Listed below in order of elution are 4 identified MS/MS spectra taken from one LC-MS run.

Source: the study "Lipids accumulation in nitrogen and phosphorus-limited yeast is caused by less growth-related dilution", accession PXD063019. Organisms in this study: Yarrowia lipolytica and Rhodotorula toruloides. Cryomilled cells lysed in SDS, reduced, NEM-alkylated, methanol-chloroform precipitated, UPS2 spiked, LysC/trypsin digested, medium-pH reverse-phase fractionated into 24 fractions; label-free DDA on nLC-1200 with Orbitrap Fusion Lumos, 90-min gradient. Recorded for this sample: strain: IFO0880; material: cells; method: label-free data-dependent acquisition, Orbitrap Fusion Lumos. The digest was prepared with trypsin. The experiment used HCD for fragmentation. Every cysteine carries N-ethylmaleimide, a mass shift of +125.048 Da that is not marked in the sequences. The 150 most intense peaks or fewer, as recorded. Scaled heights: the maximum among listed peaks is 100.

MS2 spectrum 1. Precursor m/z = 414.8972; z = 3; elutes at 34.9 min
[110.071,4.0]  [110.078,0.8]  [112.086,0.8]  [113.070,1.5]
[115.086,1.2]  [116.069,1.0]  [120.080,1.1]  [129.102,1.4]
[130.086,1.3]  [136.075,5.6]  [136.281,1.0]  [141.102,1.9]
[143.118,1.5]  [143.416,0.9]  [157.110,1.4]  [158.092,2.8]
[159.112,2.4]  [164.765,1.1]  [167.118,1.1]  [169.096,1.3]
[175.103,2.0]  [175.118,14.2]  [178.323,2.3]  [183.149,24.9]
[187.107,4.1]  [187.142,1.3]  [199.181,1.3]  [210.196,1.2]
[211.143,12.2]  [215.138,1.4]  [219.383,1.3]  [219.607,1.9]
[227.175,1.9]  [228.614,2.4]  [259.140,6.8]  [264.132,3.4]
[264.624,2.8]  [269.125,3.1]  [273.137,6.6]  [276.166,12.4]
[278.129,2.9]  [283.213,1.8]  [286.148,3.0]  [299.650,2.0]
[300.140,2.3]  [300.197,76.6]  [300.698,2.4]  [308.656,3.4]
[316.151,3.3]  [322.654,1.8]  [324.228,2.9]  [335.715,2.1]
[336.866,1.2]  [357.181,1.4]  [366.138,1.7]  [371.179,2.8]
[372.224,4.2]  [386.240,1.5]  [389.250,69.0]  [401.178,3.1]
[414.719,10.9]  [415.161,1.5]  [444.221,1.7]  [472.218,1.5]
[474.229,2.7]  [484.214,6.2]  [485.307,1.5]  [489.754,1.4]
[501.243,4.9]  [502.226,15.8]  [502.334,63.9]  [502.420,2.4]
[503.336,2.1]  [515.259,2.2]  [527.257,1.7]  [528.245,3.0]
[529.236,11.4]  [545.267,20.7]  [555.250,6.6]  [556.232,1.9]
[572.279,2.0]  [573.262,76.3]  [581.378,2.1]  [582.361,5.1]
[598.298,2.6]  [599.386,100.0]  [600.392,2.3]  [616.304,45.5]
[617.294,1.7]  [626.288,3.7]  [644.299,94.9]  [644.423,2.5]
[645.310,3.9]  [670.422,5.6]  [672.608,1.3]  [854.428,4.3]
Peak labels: 112.086 immonium R-NH3 | 141.102 AP-CO internal | 157.110 y1-H2O | 158.092 y1-NH3 | 169.096 AP internal | 175.118 y1 | 183.149 PL-CO internal | 187.142 LT-CO internal | 199.181 LL-CO internal | 211.143 PL internal | 215.138 LT internal | 227.175 LL internal | 259.140 y2-NH3 | 269.125 b2-NH3 | 276.166 y2 | 278.129 b5-H2O 2+ | 286.148 b2 | 300.197 y5 2+ | 300.698 y5 2+ M+1 | 322.654 b6 2+ | 324.228 PLL internal | 335.715 y6 2+ | 371.179 b7 2+ | 372.224 y3-NH3 | 389.250 y3 | 401.178 b3 | 444.221 RDTA internal | 474.229 a4 | 484.214 b4-H2O | 485.307 y4-NH3 | 502.226 b4 | 502.334 y4 | 503.336 y4 M+1 | 545.267 a5 | 555.250 b5-H2O | 556.232 b5-NH3 | 573.262 b5 | 581.378 y5-H2O | 582.361 y5-NH3 | 599.386 y5 | 600.392 y5 M+1 | 616.304 a6 | 626.288 b6-H2O | 644.299 b6 | 670.422 y6 | 854.428 b8
Suggested sequence: ERDTAAPLLTR, probability 0.99
Calculated monoisotopic mass: 1241.6728 Da

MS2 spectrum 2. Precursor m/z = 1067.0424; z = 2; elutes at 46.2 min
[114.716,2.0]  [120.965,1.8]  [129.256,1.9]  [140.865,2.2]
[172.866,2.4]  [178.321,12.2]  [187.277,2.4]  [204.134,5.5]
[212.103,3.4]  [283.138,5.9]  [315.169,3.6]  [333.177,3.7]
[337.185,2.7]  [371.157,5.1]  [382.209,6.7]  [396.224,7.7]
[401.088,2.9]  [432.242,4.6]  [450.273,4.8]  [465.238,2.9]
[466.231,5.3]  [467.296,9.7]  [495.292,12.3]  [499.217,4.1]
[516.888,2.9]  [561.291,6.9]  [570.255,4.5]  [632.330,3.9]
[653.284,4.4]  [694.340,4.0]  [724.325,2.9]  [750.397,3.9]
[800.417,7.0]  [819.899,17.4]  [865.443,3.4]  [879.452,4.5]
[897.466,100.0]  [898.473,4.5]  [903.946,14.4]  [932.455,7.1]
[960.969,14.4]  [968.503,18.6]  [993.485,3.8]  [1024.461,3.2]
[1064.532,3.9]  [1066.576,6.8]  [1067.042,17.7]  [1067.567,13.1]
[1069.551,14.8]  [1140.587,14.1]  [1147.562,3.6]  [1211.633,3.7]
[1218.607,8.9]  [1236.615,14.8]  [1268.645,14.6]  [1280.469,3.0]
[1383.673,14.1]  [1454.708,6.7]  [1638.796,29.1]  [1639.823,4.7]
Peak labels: 204.134 y2 | 212.103 GGP internal | 283.138 GGPA internal | 315.169 y3-H2O | 333.177 y3 | 337.185 APPA internal | 371.157 PSAD internal | 432.242 y4 | 466.231 PPAAE internal | 467.296 a6 | 495.292 b6 | 499.217 PSADGA internal | 561.291 y5 | 632.330 y6 | 800.417 y8 | 819.899 y18 2+ | 865.443 b10 | 879.452 y9-H2O | 897.466 y9 | 898.473 y9 M+1 | 903.946 y20 2+ | 932.455 y21 2+ | 960.969 y22 2+ | 968.503 y10 | 993.485 b12 | 1064.532 b13 | 1067.042 precursor 2+ | 1069.551 y11 | 1140.587 y12 | 1147.562 b14-H2O | 1211.633 y13 | 1218.607 b15-H2O | 1236.615 b15 | 1268.645 y14 | 1383.673 y15 | 1454.708 y16 | 1638.796 y18
Suggested sequence: IVGGPAPSADGAATAPPAAEVEGK, probability 0.99
Calculated monoisotopic mass: 2132.0750 Da

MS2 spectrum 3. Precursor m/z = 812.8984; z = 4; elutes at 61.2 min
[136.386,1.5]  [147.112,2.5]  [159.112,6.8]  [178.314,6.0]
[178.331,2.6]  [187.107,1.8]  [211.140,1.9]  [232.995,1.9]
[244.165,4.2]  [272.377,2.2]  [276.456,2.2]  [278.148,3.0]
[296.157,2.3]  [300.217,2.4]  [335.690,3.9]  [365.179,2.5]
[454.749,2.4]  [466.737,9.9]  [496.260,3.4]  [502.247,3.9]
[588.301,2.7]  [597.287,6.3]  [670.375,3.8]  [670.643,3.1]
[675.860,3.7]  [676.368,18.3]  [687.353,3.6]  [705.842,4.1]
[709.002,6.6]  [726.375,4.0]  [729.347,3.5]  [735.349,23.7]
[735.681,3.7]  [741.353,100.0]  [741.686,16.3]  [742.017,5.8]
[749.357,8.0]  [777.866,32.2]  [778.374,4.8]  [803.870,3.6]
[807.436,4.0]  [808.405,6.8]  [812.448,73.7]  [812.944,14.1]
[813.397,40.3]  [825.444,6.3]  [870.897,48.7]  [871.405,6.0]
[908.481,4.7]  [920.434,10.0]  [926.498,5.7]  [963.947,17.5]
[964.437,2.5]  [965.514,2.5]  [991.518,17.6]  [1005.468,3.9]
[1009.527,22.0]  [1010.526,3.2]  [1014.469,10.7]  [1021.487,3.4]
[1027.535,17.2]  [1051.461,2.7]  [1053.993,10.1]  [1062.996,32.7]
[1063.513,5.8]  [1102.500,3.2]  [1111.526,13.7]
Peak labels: 159.112 a2 | 187.107 b2 | 335.690 y6 2+ | 454.749 b9-H2O 2+ | 466.737 y8 2+ | 597.287 PPTSVD internal | 670.375 y6 | 705.842 y12 2+ | 709.002 y20 3+ | 726.375 b7 | 741.353 y21 3+ | 741.686 y21 3+ M+1 | 742.017 y21 3+ M+2 | 749.357 y13 2+ | 777.866 y14 2+ | 778.374 y14 2+ M+1 | 807.436 b8-H2O | 825.444 b8 | 870.897 y16 2+ | 871.405 y16 2+ M+1 | 908.481 b9-H2O | 920.434 y17 2+ | 926.498 b9 | 963.947 y18 2+ | 1005.468 y19-H2O 2+ | 1009.527 b10-H2O | 1010.526 b10-H2O M+1 | 1014.469 y19 2+ | 1021.487 y29 3+ | 1027.535 b10 | 1053.993 y20-H2O 2+ | 1062.996 y20 2+ | 1111.526 y21 2+
Suggested sequence: SVTSLHTVTTPPTSVDAGSSYIDFDRPANGR, probability 0.99
Calculated monoisotopic mass: 3247.5745 Da

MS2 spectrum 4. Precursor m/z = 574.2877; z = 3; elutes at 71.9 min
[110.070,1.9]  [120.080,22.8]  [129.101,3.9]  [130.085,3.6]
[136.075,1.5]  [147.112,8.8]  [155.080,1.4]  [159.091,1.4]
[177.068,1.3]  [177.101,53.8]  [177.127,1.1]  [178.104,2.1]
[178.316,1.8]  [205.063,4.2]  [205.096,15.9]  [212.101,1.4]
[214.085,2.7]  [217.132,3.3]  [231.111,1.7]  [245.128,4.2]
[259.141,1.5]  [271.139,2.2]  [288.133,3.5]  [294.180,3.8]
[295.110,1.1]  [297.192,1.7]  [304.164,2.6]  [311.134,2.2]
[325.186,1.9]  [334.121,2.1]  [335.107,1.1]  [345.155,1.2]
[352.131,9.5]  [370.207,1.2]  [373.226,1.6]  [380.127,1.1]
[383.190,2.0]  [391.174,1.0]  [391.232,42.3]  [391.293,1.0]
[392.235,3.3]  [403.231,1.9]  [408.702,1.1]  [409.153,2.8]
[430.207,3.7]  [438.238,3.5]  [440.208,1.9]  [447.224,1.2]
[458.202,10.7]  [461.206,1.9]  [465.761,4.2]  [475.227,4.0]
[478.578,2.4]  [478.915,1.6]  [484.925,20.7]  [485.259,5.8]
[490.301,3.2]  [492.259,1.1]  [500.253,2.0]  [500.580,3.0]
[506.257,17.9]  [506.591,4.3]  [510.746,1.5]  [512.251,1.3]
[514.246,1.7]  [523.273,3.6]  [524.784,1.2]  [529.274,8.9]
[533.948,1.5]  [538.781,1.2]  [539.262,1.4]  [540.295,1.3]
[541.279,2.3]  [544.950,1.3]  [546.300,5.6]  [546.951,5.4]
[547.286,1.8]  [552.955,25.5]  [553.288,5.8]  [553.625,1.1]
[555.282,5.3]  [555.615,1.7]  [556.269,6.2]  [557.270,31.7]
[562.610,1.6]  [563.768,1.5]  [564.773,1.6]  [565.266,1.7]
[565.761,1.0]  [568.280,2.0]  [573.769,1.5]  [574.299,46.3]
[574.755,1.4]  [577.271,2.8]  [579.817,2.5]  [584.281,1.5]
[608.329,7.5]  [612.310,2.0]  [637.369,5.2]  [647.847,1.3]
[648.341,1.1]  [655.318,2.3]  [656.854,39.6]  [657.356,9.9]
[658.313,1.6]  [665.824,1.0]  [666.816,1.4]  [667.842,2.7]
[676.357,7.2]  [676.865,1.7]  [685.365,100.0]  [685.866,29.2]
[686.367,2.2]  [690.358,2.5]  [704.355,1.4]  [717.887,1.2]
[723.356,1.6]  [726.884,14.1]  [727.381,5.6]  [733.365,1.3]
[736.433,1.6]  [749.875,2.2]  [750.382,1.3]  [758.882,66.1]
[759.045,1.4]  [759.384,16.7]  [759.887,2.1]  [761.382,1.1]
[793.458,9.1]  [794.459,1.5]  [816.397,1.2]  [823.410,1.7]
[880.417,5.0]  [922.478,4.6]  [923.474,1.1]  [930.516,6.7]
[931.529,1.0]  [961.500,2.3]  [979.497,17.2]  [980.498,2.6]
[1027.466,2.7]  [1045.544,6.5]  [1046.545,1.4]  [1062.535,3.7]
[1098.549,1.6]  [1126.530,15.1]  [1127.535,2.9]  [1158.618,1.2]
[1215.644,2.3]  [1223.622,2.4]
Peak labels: 110.070 immonium H | 120.080 immonium F | 129.101 y1-H2O | 130.085 y1-NH3 | 147.112 y1 | 155.080 GP internal | 177.068 M(+15.99)G-CO internal | 177.101 a2 | 178.104 a2 M+1 | 205.063 M(+15.99)G internal | 205.096 b2 | 212.101 GPG internal | 217.132 PF-CO internal | 245.128 PF internal | 288.133 b3-CH4SO | 294.180 y2 | 295.110 FM(+15.99) internal | 304.164 GVF internal | 325.186 GPGL internal | 334.121 b3-H2O | 345.155 b4-CH4SO | 352.131 b3 | 383.190 PGLD internal | 391.232 y3 | 392.235 y3 M+1 | 403.231 GVFV internal | 409.153 b4 | 465.761 y8 2+ | 490.301 y4 | 506.257 y14 3+ | 506.591 y14 3+ M+1 | 523.273 y9 2+ | 552.955 precursor-CH4SO 3+ | 553.288 precursor-CH4SO 3+ M+1 | 553.625 precursor-CH4SO 3+ M+2 | 555.282 y15 3+ | 555.615 y15 3+ M+1 | 568.280 precursor-H2O 3+ | 577.271 PGLDHG internal | 579.817 y10 2+ | 608.329 y11 2+ | 612.310 b7-CH4SO | 637.369 y5 | 647.847 y12-H2O 2+ | 648.341 y12-NH3 2+ | 656.854 y12 2+ | 657.356 y12 2+ M+1 | 676.357 y13-H2O 2+ | 676.865 y13-H2O 2+ M+1 | 685.365 y13 2+ | 685.866 y13 2+ M+1 | 686.367 y13 2+ M+2 | 726.884 y14-CH4SO 2+ | 727.381 y14-CH4SO 2+ M+1 | 736.433 y6 | 749.875 y14-H2O 2+ | 750.382 y14-H2O 2+ M+1 | 758.882 y14 2+ | 759.384 y14 2+ M+1 | 759.887 y14 2+ M+2 | 793.458 y7 | 794.459 y7 M+1 | 823.410 y15-H2O 2+ | 930.516 y8 | 1045.544 y9 | 1046.545 y9 M+1 | 1158.618 y10 | 1215.644 y11
Suggested sequence: GFM(+15.99)GPGLDHGVFVPFK, probability 0.99
Calculated monoisotopic mass: 1719.8443 Da